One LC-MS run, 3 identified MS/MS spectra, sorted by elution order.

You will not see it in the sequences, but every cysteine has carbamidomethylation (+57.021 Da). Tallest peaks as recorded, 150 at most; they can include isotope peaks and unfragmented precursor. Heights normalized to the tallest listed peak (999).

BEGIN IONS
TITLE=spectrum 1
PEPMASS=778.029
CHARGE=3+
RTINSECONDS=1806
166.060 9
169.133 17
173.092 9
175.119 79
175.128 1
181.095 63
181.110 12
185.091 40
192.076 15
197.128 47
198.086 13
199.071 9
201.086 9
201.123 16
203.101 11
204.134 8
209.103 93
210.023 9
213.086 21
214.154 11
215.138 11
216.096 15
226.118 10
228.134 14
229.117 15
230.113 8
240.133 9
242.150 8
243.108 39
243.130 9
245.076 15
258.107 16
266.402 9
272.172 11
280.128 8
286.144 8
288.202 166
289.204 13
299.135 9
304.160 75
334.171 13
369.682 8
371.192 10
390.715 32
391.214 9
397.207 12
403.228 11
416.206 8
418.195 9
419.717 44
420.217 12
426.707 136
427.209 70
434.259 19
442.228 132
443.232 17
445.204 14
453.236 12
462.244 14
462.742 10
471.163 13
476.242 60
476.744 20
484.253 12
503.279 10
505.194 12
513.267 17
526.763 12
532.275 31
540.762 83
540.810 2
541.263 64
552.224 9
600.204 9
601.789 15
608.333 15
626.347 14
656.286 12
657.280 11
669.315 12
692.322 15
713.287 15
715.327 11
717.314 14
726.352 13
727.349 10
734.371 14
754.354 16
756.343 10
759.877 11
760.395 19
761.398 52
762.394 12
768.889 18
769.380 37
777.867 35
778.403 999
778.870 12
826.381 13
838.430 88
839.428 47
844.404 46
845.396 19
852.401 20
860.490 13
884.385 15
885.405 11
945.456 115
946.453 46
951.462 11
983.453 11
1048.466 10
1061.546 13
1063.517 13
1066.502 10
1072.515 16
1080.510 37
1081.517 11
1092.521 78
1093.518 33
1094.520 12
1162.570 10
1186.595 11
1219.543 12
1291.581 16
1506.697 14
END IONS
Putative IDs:
  AHM(ox)DELLTNDDSNVTKEDLR [99%]
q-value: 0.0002
Residues the ladder does not order: A1-H2, M3-D4, T8-D11, S12-N13, T15-K16
Peak assignments: y2 = 288.202; b2 = 209.103; y1 = 175.119; y6 = 761.398; y4 = 532.275; b6 = 713.287; y13 = 1506.697; y2 13C = 289.204; y9 = 1061.546; y7 = 860.490; b7 = 826.381; b4 = 471.163; a2 = 181.110; y6 13C = 762.394; y3 = 403.228; b5 = 600.204

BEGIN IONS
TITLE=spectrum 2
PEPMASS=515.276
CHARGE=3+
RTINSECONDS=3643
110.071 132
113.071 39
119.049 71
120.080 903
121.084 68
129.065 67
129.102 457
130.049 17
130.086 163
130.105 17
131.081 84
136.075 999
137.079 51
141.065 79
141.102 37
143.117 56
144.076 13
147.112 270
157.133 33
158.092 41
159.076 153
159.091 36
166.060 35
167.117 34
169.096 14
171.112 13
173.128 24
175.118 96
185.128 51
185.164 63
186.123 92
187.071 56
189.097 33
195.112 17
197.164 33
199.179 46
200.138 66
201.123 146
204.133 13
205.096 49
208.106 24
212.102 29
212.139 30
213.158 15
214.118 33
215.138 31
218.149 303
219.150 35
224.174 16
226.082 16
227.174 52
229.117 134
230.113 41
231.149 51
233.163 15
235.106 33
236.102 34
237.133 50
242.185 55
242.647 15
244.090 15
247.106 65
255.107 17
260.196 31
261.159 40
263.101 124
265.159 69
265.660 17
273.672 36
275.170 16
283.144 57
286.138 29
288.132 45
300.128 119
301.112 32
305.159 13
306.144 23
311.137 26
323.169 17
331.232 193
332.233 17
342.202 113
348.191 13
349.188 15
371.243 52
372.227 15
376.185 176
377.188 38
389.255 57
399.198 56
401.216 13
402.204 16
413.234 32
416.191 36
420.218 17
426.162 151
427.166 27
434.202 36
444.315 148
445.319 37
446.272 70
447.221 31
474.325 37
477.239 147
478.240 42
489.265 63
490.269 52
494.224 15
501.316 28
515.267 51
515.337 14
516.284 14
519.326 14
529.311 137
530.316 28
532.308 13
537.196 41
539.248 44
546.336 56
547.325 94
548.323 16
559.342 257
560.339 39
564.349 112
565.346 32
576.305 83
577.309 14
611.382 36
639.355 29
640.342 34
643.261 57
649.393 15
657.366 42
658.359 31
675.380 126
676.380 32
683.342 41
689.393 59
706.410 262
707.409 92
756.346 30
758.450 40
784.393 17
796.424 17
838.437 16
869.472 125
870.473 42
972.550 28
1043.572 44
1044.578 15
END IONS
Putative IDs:
  TGENVADVFHTLLK [99%]
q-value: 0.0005
Residues the ladder does not order: T1-G2, E3-V5, D7-V8, T11-L12
Peak assignments: immonium F = 120.080; y1-H2O = 129.102; y1 = 147.112; y1-NH3 = 130.086; b2 = 159.076; immonium H = 110.071; a2 = 131.081; b2-H2O = 141.065; immonium F 13C = 121.084; y2-H2O = 242.185; y9 = 1043.572; y6 = 758.450; y4 = 474.325; y5 = 611.382; internal-GEN = 301.112; y2 = 260.196; internal-VAD = 286.138; y8 = 972.550; y1-H2O 13C = 130.105; y9 13C = 1044.578

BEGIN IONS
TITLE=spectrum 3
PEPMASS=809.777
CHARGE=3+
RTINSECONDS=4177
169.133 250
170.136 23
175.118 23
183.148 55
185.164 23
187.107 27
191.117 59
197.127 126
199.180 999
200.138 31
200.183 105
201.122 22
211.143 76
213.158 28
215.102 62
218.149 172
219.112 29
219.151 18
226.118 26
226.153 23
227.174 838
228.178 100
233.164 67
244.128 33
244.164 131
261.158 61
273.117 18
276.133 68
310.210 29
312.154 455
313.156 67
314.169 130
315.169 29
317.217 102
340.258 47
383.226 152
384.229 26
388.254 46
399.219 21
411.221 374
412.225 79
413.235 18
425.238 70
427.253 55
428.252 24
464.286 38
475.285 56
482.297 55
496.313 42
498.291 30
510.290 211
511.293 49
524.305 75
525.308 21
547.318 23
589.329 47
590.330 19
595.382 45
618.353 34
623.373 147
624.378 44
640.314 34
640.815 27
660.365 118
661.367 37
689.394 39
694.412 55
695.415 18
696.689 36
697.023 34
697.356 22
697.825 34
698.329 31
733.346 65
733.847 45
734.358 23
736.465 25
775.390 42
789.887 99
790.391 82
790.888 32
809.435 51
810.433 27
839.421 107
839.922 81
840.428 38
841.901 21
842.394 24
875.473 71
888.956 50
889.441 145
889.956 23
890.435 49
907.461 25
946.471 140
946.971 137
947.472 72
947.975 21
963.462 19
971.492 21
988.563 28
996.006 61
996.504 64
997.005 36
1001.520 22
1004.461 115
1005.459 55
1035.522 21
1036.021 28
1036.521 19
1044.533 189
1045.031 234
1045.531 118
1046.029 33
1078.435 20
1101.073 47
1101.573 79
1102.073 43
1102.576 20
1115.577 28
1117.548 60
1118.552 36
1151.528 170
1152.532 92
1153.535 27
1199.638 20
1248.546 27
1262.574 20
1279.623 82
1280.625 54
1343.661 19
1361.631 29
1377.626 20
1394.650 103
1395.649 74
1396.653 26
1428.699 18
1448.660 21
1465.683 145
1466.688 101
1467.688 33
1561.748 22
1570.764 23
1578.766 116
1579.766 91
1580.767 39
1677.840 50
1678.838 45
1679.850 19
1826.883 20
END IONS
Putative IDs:
  LILPVDVVLADKFDNDANSAVAK [99%]
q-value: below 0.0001
Residues the ladder does not order: A22-K23
Peak assignments: a2 = 199.180; b2 = 227.174; internal-PVD = 312.154; internal-PVDV = 411.221; internal-PV-CO = 169.133; y20++ 13C = 1045.031; internal-PVDVV = 510.290; y20++ = 1044.533; y2 = 218.149; y11 = 1151.528; internal-PVDVVL = 623.373; y14 = 1465.683; y9 = 889.441; y18++ = 946.471; y18++ 13C = 946.971; internal-VDV = 314.169; internal-PV = 197.127; y20++ 13C2 = 1045.531; y7 = 660.365; y15 = 1578.766; y10 = 1004.461; y16++ = 839.421; a2 13C = 200.183; y13 = 1394.650; y3 = 317.217; y14 13C = 1466.688; b2 13C = 228.178; y15++ = 789.887; y11 13C = 1152.532; y15 13C = 1579.766; y15++ 13C = 790.391; y12 = 1279.623; y16++ 13C = 839.922; y21++ 13C = 1101.573; internal-PVDV 13C = 412.225; internal-LP = 211.143; y13 13C = 1395.649; y18++ 13C2 = 947.472; b16-H2O++ = 875.473; internal-LPVD = 425.238; internal-PVD 13C = 313.156; y14++ = 733.346; y19++ 13C = 996.504; internal-VD = 215.102; y19++ = 996.006; y5 = 475.285; internal-DVVL = 427.253; internal-LP-CO = 183.148; y10 13C = 1005.459; y12 13C = 1280.625; y17++ = 888.956; y16 = 1677.840; internal-PVDVV 13C = 511.293; b3 = 340.258; y6 = 589.329; y21++ = 1101.073; y4 = 388.254; y14++ 13C = 733.847; y16 13C = 1678.838; internal-PVDVVL 13C = 624.378; y21++ 13C2 = 1102.073; y8 = 775.390; y15 13C2 = 1580.767; y16++ 13C2 = 840.428; y7 13C = 661.367; y19++ 13C2 = 997.005; y20+++ = 696.689; y20+++ 13C = 697.023; y12++ = 640.314; y13++ = 697.825; internal-DK = 244.128; y20++ 13C3 = 1046.029; y14 13C2 = 1467.688; y15++ 13C2 = 790.888; y2-H2O = 200.138; y13++ 13C = 698.329; internal-LPV = 310.210; y20-H2O++ 13C = 1036.021; internal-VL = 213.158; y11 13C2 = 1153.535; y12++ 13C = 640.815; internal-VD-CO = 187.107; y13 13C2 = 1396.653; internal-LADK = 428.252; internal-VL-CO = 185.164; internal-PV-CO 13C = 170.136; y20+++ 13C2 = 697.356; y2-NH3 = 201.122; y15-NH3 = 1561.748; y18++ 13C3 = 947.975; y20-H2O++ = 1035.522; internal-VLAD = 399.219; y14-NH3 = 1448.660; y21++ 13C3 = 1102.576; y13-NH3 = 1377.626; y16 13C2 = 1679.850; y6 13C = 590.330; y20-H2O++ 13C2 = 1036.521; internal-ANS = 273.117; internal-VDVV = 413.235; y2 13C = 219.151

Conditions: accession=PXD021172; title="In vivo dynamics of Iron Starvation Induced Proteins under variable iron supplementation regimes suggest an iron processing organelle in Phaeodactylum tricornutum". This sample is of Phaeodactylum tricornutum origin. The sample: material: cells. The protease here was trypsin. The instrument was Q Exactive Plus.